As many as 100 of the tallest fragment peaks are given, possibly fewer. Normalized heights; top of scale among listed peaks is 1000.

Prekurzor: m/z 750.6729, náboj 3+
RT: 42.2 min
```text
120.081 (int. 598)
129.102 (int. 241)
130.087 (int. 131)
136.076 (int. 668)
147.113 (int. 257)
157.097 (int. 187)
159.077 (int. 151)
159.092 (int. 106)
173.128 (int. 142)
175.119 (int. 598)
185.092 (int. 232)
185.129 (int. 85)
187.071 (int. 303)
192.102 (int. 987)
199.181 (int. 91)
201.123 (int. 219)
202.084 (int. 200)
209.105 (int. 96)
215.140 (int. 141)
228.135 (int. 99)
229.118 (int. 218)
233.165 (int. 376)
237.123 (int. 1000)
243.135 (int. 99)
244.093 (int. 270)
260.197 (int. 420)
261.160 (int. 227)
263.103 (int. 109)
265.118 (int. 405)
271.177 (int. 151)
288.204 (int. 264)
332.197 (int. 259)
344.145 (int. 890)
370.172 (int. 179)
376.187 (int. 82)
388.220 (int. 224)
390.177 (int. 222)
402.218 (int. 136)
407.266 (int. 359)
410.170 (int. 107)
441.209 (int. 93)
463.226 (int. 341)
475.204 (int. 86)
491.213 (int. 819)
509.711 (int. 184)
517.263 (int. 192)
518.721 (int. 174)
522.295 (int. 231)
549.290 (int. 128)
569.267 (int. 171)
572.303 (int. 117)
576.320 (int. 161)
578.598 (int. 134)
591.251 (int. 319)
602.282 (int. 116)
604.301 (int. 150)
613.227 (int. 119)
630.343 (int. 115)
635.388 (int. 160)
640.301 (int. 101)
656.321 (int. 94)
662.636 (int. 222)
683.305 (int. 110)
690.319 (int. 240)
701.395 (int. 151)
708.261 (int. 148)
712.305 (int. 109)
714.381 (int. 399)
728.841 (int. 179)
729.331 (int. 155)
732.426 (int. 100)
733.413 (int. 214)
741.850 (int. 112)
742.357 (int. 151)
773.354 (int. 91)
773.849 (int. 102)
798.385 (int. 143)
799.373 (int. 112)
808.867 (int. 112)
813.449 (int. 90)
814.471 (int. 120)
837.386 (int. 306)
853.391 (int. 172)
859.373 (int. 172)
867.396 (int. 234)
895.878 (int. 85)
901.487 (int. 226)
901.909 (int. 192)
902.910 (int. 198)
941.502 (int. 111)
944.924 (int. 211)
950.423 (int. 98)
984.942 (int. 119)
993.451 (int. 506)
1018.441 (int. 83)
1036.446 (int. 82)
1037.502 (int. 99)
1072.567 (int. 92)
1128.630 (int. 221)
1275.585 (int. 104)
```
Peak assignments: {"120.081": "imm F", "136.076": "imm Y", "237.123": "a2", "265.118": "b2", "370.172": "int PSGQ", "390.177": "y3", "441.209": "int PSGQA", "591.251": "y5", "662.636": "y20(3+)", "690.319": "y6", "773.354": "y15(2+)", "773.849": "y15(2+) iso1", "808.867": "y16(2+)", "837.386": "y7", "944.924": "y19(2+)", "984.942": "y20-NH3(2+)", "993.451": "y20(2+)", "1037.502": "y9"}
Match: YTPSGQAGAAASESLFVSNHAY plus a sodium ion in place of a proton (+21.982 Da), site not determined
Chance of being right: 40%
Neutral mass: 2248.997 Da

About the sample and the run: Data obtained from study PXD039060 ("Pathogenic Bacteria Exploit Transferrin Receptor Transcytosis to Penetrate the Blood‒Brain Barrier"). The analysed material came from Homo sapiens. Enzymatic digestion was performed using trypsin. The fragmentation method was HCD, and the measurements were made on Q Exactive HF.